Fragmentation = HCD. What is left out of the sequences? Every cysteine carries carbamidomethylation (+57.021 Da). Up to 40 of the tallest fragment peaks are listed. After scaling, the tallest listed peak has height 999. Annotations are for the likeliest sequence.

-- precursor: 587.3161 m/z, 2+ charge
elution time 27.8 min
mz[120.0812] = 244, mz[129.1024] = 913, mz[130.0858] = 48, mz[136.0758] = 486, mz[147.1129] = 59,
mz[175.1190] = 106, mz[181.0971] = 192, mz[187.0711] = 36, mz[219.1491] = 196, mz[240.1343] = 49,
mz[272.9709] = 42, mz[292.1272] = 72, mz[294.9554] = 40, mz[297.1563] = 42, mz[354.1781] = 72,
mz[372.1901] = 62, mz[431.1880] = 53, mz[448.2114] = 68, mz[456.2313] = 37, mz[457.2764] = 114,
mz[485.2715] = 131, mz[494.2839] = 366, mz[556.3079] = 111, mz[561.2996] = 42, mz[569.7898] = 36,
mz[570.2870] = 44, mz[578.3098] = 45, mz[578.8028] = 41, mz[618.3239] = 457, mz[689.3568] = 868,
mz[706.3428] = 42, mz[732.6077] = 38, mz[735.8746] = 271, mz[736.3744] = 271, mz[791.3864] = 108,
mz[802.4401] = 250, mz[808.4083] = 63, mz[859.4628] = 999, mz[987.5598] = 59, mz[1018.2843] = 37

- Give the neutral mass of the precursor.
  1172.618 Da, calculated as (m/z − 1.00728) × 2.

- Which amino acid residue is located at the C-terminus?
  Arginine [R].

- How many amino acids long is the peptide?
  12 residues long.

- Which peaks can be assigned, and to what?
  859.4628 y9+, 689.3568 y7+, 618.3239 y6+, 494.2839 y10++, 802.4401 y8+, 485.2715 b5+, 457.2764 a5+, 556.3079 b6+, 175.1190 y1+, 354.1781 b4-H2O+, 448.2114 y4+, 372.1901 b4+, 987.5598 y10+, 431.1880 y4-NH3+, 578.3098 precursor-H2O++, 561.2996 y5+, 297.1563 b3-H2O+, 578.8028 precursor-NH3++, 187.0711 b2+

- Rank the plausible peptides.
  N(deam)AKGLAGISGER
ID confidence: 0.99

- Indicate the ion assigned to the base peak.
  It is y9+ at m/z 859.4628: the last 9 residues (GLAGISGER), charge 1+.